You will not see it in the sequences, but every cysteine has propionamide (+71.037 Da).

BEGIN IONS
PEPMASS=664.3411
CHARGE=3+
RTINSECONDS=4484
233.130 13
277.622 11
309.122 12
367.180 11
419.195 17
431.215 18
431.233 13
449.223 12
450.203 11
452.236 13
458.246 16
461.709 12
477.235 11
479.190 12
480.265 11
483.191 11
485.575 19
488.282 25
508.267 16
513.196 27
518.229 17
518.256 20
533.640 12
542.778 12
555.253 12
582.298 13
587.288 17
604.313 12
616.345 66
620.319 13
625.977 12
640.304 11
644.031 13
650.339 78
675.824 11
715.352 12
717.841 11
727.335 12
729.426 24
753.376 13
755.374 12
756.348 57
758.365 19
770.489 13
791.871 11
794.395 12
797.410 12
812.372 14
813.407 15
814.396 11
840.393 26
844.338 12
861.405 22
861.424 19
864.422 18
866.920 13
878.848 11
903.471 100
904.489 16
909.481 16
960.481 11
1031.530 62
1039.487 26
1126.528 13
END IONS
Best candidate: M(ox)LSAVSQQVQCIQEALR
Confidence: 0.99
Chemical formula: C82H143N25O28S2
Monoisotopic mass: 1989.9976 Da
Intensity explained: 32%
Backbone bonds with an ion: 7 of 16
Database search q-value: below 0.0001
Organism: Homo sapiens
Neutral mass: 1990.001 Da
Residues whose order the peaks leave open: M1-A4, V5-Q8, E14-R17
Peak annotations:
ion	m/z
y4	488.282
y5	616.345
y6	729.426
y7	903.471
y7 2+	452.236
y8	1031.530
b4	419.195
b8	861.405
b9	960.481
b6-H2O	587.288
b7-H2O	715.352
b8-CH4SO	797.410
a2	233.130

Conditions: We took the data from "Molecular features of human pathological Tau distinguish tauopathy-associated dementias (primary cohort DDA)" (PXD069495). Sample species: Homo sapiens. Experimental condition: material: cerebral cortex; clinical group: chronic traumatic encephalopathy; extract: sarkosyl-insoluble fraction. The protein sample was treated with trypsin for digestion. Data were collected on timsTOF Pro.